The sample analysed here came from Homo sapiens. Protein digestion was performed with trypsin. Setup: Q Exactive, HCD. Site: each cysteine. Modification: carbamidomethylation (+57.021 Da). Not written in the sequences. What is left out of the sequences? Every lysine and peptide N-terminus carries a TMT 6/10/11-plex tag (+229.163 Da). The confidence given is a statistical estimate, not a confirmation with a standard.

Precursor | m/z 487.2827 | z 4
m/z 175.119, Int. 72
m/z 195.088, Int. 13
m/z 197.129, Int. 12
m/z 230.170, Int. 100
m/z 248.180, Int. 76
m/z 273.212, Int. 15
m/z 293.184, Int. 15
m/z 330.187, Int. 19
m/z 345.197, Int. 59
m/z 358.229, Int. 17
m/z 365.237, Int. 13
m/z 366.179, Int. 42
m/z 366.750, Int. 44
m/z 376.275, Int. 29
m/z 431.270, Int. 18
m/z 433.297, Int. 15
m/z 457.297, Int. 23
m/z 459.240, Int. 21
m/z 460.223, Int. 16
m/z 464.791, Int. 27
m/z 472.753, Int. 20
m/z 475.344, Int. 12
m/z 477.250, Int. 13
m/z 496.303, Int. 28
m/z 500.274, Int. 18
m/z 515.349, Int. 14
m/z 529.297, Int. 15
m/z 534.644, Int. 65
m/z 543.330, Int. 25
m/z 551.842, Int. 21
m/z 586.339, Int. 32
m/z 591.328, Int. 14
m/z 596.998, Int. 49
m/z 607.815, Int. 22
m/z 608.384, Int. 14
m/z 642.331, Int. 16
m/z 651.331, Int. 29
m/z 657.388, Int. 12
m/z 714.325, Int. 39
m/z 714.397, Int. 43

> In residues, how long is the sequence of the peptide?
Its length is 12 residues.

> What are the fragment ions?
175.119 y1
366.750 y4²⁺
431.270 y5²⁺
551.842 y7²⁺
608.384 y8²⁺
496.303 y10³⁺
534.644 y11³⁺
345.197 b1
460.223 b2
366.179 b4²⁺
607.815 b8²⁺
651.331 b9²⁺
515.349 y2-NH3
543.330 y7-NH3²⁺
657.388 y9-NH3²⁺
714.325 b4-NH3
642.331 b9-H2O²⁺
230.170 tag ion

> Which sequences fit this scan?
DDRDLQIESLKR (confident)

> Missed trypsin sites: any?
Yes, 2: after R3 and K11.